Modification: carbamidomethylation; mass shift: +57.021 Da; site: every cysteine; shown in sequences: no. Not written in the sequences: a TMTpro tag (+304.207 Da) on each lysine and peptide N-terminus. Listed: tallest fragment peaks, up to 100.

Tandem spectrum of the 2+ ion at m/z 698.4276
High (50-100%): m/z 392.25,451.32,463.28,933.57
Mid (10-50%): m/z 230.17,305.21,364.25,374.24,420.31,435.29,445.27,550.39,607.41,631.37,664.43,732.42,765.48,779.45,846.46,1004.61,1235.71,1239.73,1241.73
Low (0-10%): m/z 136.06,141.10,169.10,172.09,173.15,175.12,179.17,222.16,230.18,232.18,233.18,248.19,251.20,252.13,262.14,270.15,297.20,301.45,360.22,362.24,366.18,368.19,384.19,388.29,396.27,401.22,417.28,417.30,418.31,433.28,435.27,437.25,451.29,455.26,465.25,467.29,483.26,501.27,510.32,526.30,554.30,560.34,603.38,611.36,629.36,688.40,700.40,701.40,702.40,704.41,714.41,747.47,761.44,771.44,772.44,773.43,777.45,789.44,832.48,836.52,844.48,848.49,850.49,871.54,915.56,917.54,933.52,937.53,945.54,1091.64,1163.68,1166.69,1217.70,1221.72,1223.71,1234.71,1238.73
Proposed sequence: SAPATGGVK
How sure: 99%
Theoretical neutral mass: 1394.8379 Da | Precursor error: +2.0 ppm | Matched intensity: 67% | Cleavages seen: 8 of 8
Fragment ions: 392.25 b1, 933.57 y7, 463.28 b2, 451.32 y1, 664.43 y4, 435.29 a2, 765.48 y5, 305.21 cleaved tag, 445.27 b2-H2O, 607.41 y3, 364.25 a1, 631.37 b4, 374.24 y5-H2O^2, 550.39 y2, 732.42 b5, 846.46 b7, 1004.61 y8, 483.26 internal PATGGV, 836.52 y6, 603.38 a4, 915.56 y7-H2O, 141.10 internal AP-CO, 169.10 internal AP, 789.44 b6, 945.54 b8, 384.19 internal PATGG, 560.34 b3, 917.54 a8, 252.13 internal PAT-H2O, 467.29 y7^2, 747.47 y5-H2O, 714.41 b5-H2O, 270.15 internal PAT, 771.44 b6-H2O

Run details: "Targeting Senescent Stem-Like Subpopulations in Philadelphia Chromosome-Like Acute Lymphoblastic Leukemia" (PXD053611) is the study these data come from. The material is from Mus musculus. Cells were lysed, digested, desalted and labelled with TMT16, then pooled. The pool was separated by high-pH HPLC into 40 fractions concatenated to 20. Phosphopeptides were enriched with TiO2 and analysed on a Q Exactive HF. Recorded for this sample: run type: fraction series; material: leukemia cells from xenograft; health: CRLF2-rearranged Ph-like B-cell acute lymphoblastic leukemia; treatment: ruxolitinib in vivo; extract: TiO2 phosphopeptide enrichment; mixed channels: ruxolitinib 0, 3, 7, 28, 56 days in two xenograft models; fraction: 10. The proteins had been digested by trypsin. How were the spectra acquired? On Q Exactive HF, using HCD.